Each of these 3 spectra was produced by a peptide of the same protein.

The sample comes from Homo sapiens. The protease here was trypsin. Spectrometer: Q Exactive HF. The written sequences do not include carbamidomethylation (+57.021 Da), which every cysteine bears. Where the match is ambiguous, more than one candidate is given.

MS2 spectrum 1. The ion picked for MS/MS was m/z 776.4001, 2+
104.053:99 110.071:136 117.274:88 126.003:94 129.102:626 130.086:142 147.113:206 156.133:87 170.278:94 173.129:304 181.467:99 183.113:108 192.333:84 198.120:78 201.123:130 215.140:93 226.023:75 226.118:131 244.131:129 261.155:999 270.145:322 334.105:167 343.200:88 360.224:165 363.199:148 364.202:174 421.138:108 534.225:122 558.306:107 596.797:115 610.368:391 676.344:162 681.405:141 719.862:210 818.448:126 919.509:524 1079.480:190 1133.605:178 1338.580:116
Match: LSSMDVTHAHLVNK [99%]
Peaks accounted for: y2 = 261.155, y1-18 = 129.102, y8 = 919.509, y5 = 610.368, b3-18 = 270.145, a2 = 173.129, y13^2 = 719.862, y1 = 147.113, b10 = 1079.480, y10 = 1133.605, int(SMD) = 334.105, y3 = 360.224, y12^2 = 676.344, y1-17 = 130.086, y6 = 681.405, Imm-H = 110.071, b2 = 201.123, y2-17 = 244.131, b5 = 534.225, b11^2 = 596.797, int(SSMD) = 421.138, b2-18 = 183.113, y10-18^2 = 558.306, Imm-M = 104.053, y3-17 = 343.200

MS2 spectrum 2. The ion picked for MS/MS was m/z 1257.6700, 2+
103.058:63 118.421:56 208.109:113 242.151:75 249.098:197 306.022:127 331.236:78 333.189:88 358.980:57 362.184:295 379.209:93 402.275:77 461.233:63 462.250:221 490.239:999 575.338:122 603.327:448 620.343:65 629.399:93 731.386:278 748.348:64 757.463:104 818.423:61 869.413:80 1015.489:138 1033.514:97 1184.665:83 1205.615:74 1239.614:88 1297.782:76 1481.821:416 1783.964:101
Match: [-17.0265]-QHLQIQSSQPSLNEAIQNLAAIK [99%]
Peaks accounted for: b4 = 490.239, b5 = 603.327, y14 = 1481.821, b3 = 362.184, b6 = 731.386, a4 = 462.250, b2 = 249.098, b9-18 = 1015.489, y7 = 757.463, y17 = 1783.964, b9 = 1033.514, y6 = 629.399, int(HLQ) = 379.209, y11 = 1184.665, y3 = 331.236, y4 = 402.275, int(LQ) = 242.151, b7 = 818.423

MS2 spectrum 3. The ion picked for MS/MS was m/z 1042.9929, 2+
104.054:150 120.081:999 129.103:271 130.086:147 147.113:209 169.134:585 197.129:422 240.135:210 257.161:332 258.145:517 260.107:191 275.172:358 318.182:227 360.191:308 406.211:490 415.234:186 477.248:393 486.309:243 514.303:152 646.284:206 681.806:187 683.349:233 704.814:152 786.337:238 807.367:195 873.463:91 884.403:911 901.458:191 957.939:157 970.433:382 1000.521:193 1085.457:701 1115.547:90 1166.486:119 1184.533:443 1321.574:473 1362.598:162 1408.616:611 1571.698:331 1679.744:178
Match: LGFPVYSHVDYSNEAMQK [99%]
Peaks accounted for: Imm-F = 120.081, y15^2 = 884.403, y9 = 1085.457, y12 = 1408.616, int(PV-28) = 169.134, y2-17 = 258.145, y3 = 406.211, y11 = 1321.574, y10 = 1184.533, int(PV) = 197.129, y4 = 477.248, y8 = 970.433, y2 = 275.172, y2-18 = 257.161, y13 = 1571.698, int(PVY) = 360.191, y1-18 = 129.103, a5 = 486.309, y13^2 = 786.337, int(PVYSHV) = 683.349, b3 = 318.182, y1 = 147.113, y7 = 807.367, b9 = 1000.521, int(MQ) = 260.107, b8 = 901.458, b4 = 415.234, b15 = 1679.744, y16^2 = 957.939, b5 = 514.303, y12^2 = 704.814, Imm-M = 104.054, y1-17 = 130.086, a8 = 873.463, b10 = 1115.547

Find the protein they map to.
Glycine N-acyltransferase (GLYAT, Q6IB77).

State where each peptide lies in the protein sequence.
QHLQIQSSQPSLNEAIQNLAAIK (100-122), LSSMDVTHAHLVNK (170-183), LGFPVYSHVDYSNEAMQK (257-274).

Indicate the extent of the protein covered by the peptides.
They cover 55 of 296 residues (19%).